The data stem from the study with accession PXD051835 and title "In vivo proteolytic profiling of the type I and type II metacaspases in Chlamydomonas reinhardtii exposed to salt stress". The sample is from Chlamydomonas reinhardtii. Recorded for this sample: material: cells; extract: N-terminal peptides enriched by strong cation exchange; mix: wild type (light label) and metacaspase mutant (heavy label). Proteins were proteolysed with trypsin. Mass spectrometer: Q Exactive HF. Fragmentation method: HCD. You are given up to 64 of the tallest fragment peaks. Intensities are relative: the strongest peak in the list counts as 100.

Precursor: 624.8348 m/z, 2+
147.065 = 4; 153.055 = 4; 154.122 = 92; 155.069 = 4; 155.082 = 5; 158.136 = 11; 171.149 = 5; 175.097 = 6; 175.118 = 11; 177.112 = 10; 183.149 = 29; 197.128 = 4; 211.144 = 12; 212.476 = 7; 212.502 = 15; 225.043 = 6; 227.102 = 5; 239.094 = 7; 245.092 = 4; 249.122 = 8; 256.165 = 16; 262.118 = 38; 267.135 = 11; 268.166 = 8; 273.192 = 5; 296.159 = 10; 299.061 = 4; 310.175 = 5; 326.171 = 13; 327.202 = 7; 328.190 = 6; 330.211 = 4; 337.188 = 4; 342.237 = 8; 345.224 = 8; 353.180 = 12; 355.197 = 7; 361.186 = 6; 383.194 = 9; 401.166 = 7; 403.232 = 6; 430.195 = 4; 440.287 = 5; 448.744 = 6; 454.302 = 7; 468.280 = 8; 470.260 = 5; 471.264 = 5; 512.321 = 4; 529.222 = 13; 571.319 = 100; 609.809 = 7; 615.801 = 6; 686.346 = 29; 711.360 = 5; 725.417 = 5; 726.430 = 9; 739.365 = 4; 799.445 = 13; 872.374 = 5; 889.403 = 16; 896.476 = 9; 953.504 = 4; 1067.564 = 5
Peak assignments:
mz,ion
175.118,y1+
197.128,a2+
268.166,a3+
296.159,b3+
326.171,int PLD
345.224,y3+
353.180,b4+
383.194,int GPLD
448.744,y8++
571.319,y5+
686.346,y6+
896.476,y8+
953.504,y9+
Top hit: [-17.0265]-QLAGPLDPELGR (99%)
Modified residues: cyclisation to pyroglutamate on the N-terminus | Elemental formula: C55H89N15O18 | Backbone bonds with an ion: 6 of 11 | Protein: Nucleoside diphosphate kinase (CHLRE_12g558700v5, A8JGW5) | Organism: Chlamydomonas reinhardtii | Neutral mass: 1247.655 Da | Order not fixed by the main ion series: Q1-A3, P5-L6, P8-E9, L10-G11